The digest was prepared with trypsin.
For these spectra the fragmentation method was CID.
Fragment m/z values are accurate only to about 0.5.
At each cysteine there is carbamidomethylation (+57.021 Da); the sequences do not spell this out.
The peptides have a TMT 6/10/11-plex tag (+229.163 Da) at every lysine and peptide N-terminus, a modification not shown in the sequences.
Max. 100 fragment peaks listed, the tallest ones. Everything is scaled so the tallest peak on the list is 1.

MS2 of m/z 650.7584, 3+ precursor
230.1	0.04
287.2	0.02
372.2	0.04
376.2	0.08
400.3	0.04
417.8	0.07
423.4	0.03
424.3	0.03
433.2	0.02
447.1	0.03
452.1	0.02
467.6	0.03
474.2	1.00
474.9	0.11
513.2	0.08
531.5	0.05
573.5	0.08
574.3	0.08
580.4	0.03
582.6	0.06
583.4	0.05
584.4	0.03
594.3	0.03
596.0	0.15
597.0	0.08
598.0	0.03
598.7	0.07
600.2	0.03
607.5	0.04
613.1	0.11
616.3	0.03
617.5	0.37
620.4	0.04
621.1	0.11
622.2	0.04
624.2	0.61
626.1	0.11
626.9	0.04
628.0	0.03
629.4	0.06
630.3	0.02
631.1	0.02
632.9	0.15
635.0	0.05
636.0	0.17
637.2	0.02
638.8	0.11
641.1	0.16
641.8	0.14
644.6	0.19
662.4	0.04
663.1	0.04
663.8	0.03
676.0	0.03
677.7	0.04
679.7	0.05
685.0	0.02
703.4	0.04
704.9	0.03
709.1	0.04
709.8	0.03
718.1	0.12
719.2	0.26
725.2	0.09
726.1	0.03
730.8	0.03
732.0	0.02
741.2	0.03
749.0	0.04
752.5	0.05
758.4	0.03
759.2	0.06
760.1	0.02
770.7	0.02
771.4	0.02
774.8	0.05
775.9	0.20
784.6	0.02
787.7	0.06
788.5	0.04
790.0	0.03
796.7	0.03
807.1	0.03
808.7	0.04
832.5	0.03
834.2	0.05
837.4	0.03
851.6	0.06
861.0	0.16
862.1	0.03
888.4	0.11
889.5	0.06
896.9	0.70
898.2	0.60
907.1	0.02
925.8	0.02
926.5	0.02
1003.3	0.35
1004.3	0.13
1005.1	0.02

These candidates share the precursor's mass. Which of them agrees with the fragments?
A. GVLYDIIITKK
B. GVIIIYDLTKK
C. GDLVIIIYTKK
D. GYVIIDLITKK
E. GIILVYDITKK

The answer is E, GIILVYDITKK.

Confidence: 99%
Annotation: {"y4++": 474.2, "b7": 1003.3, "y8++": 719.2, "y9++": 775.9, "p-H2O+++": 644.6, "b7 iso1": 1004.3, "y6++": 613.1, "b6": 888.4, "b4": 626.1, "b5": 725.2, "y1": 376.2, "b3": 513.2, "b6 iso1": 889.5, "b4 iso1": 626.9, "b5 iso1": 726.1}